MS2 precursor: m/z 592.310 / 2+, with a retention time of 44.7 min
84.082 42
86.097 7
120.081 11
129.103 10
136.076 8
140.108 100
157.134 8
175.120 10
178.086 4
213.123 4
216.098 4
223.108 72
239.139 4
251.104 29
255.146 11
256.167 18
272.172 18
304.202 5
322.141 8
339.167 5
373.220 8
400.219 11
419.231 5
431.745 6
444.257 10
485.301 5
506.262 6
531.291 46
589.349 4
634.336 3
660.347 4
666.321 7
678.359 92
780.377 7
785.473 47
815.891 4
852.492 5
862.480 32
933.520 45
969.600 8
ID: SYAK[Propionyl]FSATPR
Chance of being right: 0.90
Could also be: nothing close
Monoisotopic mass: 1182.6033 Da
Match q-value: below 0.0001
Protein match: 26S proteasome regulatory subunit 7 (PSMC2, P35998)
Position in protein: 419-428
Peaks accounted for: 120.081 = immonium F; 136.076 = immonium Y; 175.120 = y1; 223.108 = a2; 251.104 = b2; 255.146 = y2-NH3; 256.167 = internal-AK[Propionyl]; 272.172 = y2; 322.141 = b3; 373.220 = y3; 419.231 = internal-YAK[Propionyl]; 431.745 = y7 2+; 444.257 = y4; 506.262 = b4; 531.291 = y5; 660.347 = y6-H2O; 678.359 = y6; 862.480 = y7; 933.520 = y8

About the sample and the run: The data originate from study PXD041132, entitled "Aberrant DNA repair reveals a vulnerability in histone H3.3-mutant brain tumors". Source organism: Homo sapiens. Conditions of this sample: strain: U2OS; material: cells (histone gel bands from total extract). Peptides were produced with trypsin as the protease. The peptide ions were fragmented by HCD; the mass spectrometer was Q Exactive HF.